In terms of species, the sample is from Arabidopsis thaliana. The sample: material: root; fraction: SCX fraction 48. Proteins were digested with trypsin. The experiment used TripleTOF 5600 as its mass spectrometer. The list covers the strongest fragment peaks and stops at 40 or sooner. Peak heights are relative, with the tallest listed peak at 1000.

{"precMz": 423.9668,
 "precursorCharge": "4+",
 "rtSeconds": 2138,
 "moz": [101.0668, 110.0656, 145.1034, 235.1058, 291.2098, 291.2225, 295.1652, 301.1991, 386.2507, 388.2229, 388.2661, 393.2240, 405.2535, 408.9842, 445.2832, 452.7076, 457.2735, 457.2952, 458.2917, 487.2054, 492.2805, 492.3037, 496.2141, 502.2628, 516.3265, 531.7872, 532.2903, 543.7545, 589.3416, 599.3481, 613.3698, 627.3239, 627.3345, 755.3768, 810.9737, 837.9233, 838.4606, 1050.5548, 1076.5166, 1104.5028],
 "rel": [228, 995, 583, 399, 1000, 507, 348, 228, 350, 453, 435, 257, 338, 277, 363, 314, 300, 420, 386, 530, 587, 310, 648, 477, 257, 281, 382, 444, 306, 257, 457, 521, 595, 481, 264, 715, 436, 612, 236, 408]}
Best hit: (+144.10)-FTPHQC(+45.99)SLPSNK(+144.10) (0.99)
PTMs: an iTRAQ 4-plex tag on the N-terminus, methylthio (MMTS) blocking on C6 and an iTRAQ 4-plex tag on K12
Molecular formula: C68[13C]6H117N19[15N]2O20S2
Theoretical neutral mass: 1691.8367 Da
Precursor error: +0.8 ppm
Bonds covered: 7 of 11
Residues the ladder does not order: F1-T2, P3-H4, Q5-S7
Peak annotations: y1 291.2098 | b2 393.2240 | y2 405.2535 | b7-H2O++ 487.2054 | y3 492.2805 | b7++ 496.2141 | b8-H2O++ 543.7545 | y4 589.3416 | b4 627.3345 | a8 1076.5166 | b8 1104.5028